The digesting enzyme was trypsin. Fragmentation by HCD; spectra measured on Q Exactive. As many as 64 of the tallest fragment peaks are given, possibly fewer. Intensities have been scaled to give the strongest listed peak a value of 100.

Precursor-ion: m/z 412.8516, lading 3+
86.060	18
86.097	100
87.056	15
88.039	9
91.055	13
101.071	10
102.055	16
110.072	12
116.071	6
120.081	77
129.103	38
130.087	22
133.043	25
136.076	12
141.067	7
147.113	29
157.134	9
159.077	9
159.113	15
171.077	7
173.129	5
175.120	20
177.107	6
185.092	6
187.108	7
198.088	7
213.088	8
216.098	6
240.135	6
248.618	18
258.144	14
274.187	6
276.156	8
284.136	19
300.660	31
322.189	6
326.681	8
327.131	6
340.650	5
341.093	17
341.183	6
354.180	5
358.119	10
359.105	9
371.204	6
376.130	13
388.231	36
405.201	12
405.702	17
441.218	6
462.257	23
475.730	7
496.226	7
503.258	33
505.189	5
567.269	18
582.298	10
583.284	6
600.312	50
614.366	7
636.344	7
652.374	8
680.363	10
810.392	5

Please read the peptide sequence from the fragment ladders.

The neutral mass of the precursor (m/z 412.8516, 3+) is 1235.533 Da.

y ladder, read from the C-terminal end, beginning with water plus a proton (19.018):
y1 175.120: +156.102 = R
y2 274.187: +99.067 = V
y3 388.231: +114.044 = N
y4 503.258: +115.027 = D
y5 600.312: +97.054 = P
Whole peptide (MH+) minus the last y ion: 636.23 = an unresolved gap

b series | from N-terminus | start H+ (1.007):
b2 216.098: +215.091 = a gap that may be N + T, or Q + S (this step gives no order)
b3 376.130: +160.032 = C(+57.02)

Across the two ladders, b 376.130 to the complement of y 600.312: 261.11 = a gap that may be F + N (this step gives no order)

Result: {215.091}C(cam){261.11}PDNVR, incomplete where a mass is shown.

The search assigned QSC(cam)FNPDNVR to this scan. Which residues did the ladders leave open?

215.091: QS, 215.091 by calculation
261.11: FN, 261.111 by calculation
The peptide's calculated mass is 1235.535 Da.

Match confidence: 0.99
Peak identities: 87.056 = imm N, 88.039 = imm D, 101.071 = a1, 120.081 = imm F, 133.043 = imm C(cam), 175.120 = y1, 198.088 = b2-H2O, 216.098 = b2, 274.187 = y2, 300.660 = y5^2, 327.131 = int NPD, 358.119 = b3-H2O, 359.105 = b3-NH3, 371.204 = y3-NH3, 376.130 = b3, 388.231 = y3, 503.258 = y4, 505.189 = b4-H2O, 582.298 = y5-H2O, 583.284 = y5-NH3, 600.312 = y5